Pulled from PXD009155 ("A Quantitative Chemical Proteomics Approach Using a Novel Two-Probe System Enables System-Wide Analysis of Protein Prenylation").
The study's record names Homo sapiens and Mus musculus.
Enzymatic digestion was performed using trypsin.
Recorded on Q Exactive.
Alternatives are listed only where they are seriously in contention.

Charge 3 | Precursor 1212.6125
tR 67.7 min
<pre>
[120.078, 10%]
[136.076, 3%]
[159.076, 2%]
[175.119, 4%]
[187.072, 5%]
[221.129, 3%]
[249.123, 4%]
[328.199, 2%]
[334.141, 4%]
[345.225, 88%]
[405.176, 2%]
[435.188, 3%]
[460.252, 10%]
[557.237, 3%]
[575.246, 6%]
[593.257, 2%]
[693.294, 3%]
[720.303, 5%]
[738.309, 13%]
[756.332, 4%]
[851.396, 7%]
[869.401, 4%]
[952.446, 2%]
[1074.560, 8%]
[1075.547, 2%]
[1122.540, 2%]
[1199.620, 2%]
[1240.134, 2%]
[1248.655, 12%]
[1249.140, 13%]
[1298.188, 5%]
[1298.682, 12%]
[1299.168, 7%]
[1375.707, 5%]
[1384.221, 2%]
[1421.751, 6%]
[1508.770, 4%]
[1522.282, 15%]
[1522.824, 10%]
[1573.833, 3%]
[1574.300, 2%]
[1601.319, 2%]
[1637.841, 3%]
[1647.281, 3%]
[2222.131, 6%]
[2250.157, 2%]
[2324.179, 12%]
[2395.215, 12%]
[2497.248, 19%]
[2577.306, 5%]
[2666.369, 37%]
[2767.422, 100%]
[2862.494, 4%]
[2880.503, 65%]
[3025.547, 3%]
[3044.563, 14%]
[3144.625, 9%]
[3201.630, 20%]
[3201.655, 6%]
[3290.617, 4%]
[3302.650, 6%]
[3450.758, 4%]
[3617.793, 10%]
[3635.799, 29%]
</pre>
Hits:
1. GEFTGTYITAVTATSNEIKESPLH(+57.02)GTQNTINKR: long shot, 20%
2. GEFTGTYITAVTATSNEIKESPLHGTQNTINK(+57.02)R: long shot, 10%
Observed mass: 3634.816 Da
Peak assignments, taking the likeliest candidate:
ion	m/z
y25	2767.422
y26	2880.503
y24	2666.369
b30-H2O	3201.630
y27^2	1522.282
b7-H2O	738.309
y22^2	1248.655
y23^2 M+1	1298.682
y20	2324.179
y21	2395.215
y13	1522.824
imm. F	120.078
y28	3144.625
b8-H2O	851.396
y29	3201.655
b6-H2O	575.246
y30	3302.650
b2	187.072
y23^2	1298.188
y23-H2O	2577.306
y25-NH3^2	1375.707
int. FT	249.123
y26-H2O	2862.494
b3	334.141
y1	175.119
b8	869.401
b7	756.332
b4	435.188
y27-H2O	3025.547
imm. Y	136.076
int. FT-CO	221.129
y29^2	1601.319
a2	159.076
y22-NH3^2	1240.134
b9-H2O	952.446
b11-H2O	1122.540
b6	593.257
y25^2	1384.221